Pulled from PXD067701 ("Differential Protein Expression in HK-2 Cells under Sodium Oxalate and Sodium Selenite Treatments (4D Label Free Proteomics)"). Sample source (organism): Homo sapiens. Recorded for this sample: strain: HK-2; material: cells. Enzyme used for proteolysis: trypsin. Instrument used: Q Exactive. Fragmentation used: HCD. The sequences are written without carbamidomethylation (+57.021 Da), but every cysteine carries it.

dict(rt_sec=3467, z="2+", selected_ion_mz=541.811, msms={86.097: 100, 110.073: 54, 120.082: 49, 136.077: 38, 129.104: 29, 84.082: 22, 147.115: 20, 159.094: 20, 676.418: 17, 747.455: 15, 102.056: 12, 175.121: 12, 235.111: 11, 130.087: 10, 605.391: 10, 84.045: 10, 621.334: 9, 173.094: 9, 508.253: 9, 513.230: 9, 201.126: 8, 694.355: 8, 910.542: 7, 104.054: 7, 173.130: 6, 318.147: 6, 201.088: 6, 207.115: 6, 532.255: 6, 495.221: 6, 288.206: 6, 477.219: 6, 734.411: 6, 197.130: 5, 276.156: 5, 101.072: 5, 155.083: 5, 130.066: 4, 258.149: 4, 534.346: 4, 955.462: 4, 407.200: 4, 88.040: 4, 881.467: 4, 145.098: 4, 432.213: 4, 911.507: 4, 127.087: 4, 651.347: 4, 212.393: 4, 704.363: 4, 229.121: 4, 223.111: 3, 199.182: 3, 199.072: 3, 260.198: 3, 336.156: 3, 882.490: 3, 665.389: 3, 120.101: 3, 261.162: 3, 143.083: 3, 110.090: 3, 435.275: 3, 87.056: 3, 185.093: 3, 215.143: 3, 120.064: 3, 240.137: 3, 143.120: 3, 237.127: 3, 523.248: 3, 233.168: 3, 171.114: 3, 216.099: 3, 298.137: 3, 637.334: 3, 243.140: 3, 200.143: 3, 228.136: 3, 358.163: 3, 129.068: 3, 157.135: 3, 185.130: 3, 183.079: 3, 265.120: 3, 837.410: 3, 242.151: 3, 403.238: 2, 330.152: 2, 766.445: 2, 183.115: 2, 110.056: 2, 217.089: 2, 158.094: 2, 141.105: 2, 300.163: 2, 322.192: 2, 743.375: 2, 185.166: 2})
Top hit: ATYAAAVLFR
Reliability: fairly confident, 90%
Monoisotopic mass: 1081.5920 Da | Bonds covered: 8 of 9 | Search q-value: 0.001 | Neutral mass: 1081.607 Da | Termini: one end was not made by the enzyme | Residues the ladder does not order: A1-T2
Annotation:
86.097: immonium L/I
120.082: immonium F
136.077: immonium Y
145.098: a2+
155.083: b2-H2O+
158.094: y1-NH3+
173.094: b2+
175.121: y1+
242.151: internal-AAV
318.147: b3-H2O+
322.192: y2+
336.156: b3+
407.200: b4+
435.275: y3+
534.346: y4+
605.391: y5+
676.418: y6+
747.455: y7+